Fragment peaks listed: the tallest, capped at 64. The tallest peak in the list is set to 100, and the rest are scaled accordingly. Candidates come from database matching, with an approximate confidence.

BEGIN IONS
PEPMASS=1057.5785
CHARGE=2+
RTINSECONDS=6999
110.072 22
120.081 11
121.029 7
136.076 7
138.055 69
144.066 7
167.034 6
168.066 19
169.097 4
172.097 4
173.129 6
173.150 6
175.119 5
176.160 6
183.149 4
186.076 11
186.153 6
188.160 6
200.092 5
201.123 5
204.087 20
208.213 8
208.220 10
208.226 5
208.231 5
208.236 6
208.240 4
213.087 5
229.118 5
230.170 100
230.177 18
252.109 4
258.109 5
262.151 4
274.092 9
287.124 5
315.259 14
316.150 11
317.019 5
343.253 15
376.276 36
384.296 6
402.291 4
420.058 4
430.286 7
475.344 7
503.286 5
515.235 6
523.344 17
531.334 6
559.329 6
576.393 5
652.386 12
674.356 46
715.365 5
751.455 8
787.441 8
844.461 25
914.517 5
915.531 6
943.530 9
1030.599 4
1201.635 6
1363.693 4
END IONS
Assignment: [+229.1629]-LSEDLGVQEYVEFK[+229.1629]
Confidence in the match: 99%
Formula: C91[13C]8H154N18[15N]2O30
Monoisotopic mass: 2113.1349 Da
Share of listed intensity explained: 48%
Order not shown by the fragments: Q8-E9
Explained peaks:
* 376.276 = y1 +K[+229.1629]
* 523.344 = y2 +F
* 652.386 = y3 +E
* 751.455 = y4 +V
* 914.517 = y5 +Y
* 343.253 = b1 +[+229.1629]-L
* 430.286 = b2 +S
* 559.329 = b3 +E
* 674.356 = b4 +D
* 787.441 = b5 +L
* 844.461 = b6 +G
* 943.530 = b7 +V
* 1363.693 = b10 +QEY
* 315.259 = a1
* 402.291 = a2
* 531.334 = a3
* 915.531 = a7
* 120.081 = F immonium
* 136.076 = Y immonium
* 230.170 = whole tag

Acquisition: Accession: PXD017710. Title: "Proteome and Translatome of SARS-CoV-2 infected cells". The sample was prepared from Homo sapiens. The sample: run type: fraction series; material: cells; fraction: 3. Digest: trypsin. These are HCD spectra acquired on Q Exactive HF.